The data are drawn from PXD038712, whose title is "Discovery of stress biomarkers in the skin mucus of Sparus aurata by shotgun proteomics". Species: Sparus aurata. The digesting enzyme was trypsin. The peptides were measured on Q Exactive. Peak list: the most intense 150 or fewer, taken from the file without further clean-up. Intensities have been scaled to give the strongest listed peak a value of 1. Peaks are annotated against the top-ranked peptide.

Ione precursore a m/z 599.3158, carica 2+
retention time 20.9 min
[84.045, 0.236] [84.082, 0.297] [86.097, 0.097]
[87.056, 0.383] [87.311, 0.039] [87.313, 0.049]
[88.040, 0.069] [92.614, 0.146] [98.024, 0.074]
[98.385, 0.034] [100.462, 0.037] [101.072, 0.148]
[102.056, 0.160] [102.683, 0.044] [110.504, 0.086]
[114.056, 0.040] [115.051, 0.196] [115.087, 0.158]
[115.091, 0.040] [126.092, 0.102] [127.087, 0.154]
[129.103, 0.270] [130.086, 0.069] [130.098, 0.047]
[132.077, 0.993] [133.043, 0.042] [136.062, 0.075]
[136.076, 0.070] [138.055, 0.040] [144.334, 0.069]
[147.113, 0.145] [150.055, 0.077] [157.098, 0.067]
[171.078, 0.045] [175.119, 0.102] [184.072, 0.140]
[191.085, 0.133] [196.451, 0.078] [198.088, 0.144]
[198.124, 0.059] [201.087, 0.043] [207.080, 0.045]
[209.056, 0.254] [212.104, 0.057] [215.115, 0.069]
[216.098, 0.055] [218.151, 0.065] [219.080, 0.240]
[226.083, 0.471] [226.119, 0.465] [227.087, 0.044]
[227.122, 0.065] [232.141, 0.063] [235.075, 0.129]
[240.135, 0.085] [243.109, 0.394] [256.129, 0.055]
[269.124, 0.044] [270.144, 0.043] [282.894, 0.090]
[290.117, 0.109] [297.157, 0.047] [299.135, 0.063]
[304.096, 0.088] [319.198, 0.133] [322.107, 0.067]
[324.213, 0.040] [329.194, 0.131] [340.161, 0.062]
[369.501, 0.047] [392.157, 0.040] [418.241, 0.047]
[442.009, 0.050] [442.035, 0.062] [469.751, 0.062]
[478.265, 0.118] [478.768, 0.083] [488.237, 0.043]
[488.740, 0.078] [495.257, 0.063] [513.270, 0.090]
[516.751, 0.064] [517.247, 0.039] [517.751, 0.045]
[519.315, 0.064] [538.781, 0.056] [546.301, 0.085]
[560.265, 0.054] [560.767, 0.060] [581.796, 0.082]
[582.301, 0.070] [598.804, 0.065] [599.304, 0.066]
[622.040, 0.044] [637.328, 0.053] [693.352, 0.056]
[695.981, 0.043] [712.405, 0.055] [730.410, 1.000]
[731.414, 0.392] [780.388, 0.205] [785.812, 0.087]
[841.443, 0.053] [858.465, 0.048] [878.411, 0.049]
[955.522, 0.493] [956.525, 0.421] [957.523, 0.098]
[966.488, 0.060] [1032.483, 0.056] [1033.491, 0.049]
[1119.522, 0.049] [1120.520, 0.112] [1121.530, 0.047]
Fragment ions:
- y1 +K, 147.11
- y2 +A, 218.15
- y3 +T, 319.20
- y5 +SI, 519.32
- y7 +PN, 730.41
- y8 +Q, 858.47
- y9 +P, 955.52
- y9^2, 478.27
- b2 +NQ, 243.11
- b3 +P, 340.16
- y1-18, 129.10
- y1-17, 130.09
- y7-18, 712.41
- y8-17, 841.44
- y9-17^2, 469.75
- b2-17, 226.08
- a1, 87.06
- a2, 215.12
- int. PNS, 299.14
- int. PNSIT, 513.27
- int. PQPNSI, 637.33
- imm. Q-17, 84.05
- imm. K-17, 84.08
- imm. L/I, 86.10
- imm. Q, 101.07
- b2-17 iso1, 227.09
- y9^2 iso1, 478.77
- y7 iso1, 731.41
- y9 iso1, 956.53
- y9 iso2, 957.52
Peptide: NQPQPNSITAK, almost certain, 99%
Mods: none
Formula: C50H84N16O18
Calculated mass: 1196.6149 Da
Error: +1.7 ppm
Bond coverage: 7 of 10
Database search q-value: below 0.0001
Protein: Envoplakin a (evpla, A0A671YGU6)
Protein positions: 1758-1768
Organism: Sparus aurata
Precursor neutral mass: 1196.617 Da
Order not shown by the fragments: N1-Q2, P5-N6, S7-I8